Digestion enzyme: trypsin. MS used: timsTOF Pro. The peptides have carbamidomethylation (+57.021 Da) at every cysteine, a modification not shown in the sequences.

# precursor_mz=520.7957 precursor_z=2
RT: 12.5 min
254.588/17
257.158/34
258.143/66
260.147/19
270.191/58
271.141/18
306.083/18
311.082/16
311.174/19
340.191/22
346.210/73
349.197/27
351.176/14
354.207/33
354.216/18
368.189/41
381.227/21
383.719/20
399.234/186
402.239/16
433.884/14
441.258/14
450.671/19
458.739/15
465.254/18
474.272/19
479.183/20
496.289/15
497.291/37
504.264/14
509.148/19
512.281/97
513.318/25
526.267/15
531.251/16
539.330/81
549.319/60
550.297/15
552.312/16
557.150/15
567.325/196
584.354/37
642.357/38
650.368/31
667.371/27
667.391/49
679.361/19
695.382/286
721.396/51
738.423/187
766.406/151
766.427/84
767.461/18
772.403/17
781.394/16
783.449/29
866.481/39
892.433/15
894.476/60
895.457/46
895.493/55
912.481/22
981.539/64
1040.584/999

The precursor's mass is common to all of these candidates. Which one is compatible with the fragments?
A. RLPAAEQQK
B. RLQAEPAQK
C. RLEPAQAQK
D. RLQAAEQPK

RLEPAQAQK, option C. Matches (b and y ions) = 4 for A, 6 for B, 11 for C and 2 for D.

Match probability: 0.99
Identified fragments:
346.210 → y3+ +AQK
474.272 → y4+ +Q
642.357 → y6+ +PA
270.191 → b2+ +RL
399.234 → b3+ +E
496.289 → b4+ +P
567.325 → b5+ +A
695.382 → b6+ +Q
766.427 → b7+ +A
383.719 → b7++
894.476 → b8+ +Q
258.143 → y2-NH3+
866.481 → y8-H2O+
381.227 → b3-H2O+
549.319 → b5-H2O+
550.297 → b5-NH3+
539.330 → a5+
667.391 → a6+
738.423 → a7+
512.281 → p-NH3++
1040.584 → p+
271.141 → AQA internal